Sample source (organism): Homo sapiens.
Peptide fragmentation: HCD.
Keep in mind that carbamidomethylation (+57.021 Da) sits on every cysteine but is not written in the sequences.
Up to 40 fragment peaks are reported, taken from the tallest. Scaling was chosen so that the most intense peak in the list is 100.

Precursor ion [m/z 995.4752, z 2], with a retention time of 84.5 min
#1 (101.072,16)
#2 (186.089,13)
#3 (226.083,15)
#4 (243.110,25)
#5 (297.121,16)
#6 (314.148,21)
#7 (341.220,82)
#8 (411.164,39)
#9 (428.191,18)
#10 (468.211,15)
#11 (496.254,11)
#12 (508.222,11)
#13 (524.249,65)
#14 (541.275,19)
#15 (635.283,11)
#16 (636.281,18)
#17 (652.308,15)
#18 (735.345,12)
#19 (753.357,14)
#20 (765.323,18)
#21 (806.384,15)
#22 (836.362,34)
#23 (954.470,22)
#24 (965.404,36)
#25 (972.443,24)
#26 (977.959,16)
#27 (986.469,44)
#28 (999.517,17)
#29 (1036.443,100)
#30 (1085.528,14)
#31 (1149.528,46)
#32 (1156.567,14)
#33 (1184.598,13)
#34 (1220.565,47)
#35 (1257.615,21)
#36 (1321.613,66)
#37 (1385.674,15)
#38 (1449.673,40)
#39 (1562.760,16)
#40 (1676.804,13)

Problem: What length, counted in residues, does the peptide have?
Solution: Length: 18 residues.

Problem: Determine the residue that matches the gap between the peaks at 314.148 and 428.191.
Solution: Observed 114.043, residue mass 114.043, matched to asparagine (N).

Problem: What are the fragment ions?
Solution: 508.222: y4, 636.281: y5, 765.323: y6, 836.362: y7, 965.404: y8, 1036.443: y9, 1149.528: y10, 1220.565: y11, 1321.613: y12, 1449.673: y13, 1562.760: y14, 1676.804: y15, 243.110: b2, 314.148: b3, 428.191: b4, 541.275: b5, 972.443: y9-CH4SO, 1085.528: y10-CH4SO, 1156.567: y11-CH4SO, 1257.615: y12-CH4SO, 1385.674: y13-CH4SO, 226.083: b2-NH3, 297.121: b3-NH3, 411.164: b4-NH3, 524.249: b5-NH3, 652.308: b6-NH3, 753.357: b7-NH3, 101.072: a1, 986.469: precursor-H2O^2, 186.089: int. NA

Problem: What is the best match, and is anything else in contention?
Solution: QNANLQTAIAEAEQRGEM[Oxidation] (prob. 99%)

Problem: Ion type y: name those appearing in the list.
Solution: y4, y5, y6, y7, y8, y9, y10, y11, y12, y13, y14 and y15.

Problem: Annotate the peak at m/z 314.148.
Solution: The peak at m/z 314.148 comes from b3, that is, the first 3 residues (QNA), charge 1+.

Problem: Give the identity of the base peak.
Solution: The peak at m/z 1036.443 is assigned to y9, which represents the last 9 residues (AEAEQRGEM), charge 1+.

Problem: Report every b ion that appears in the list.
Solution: b2, b3, b4 and b5.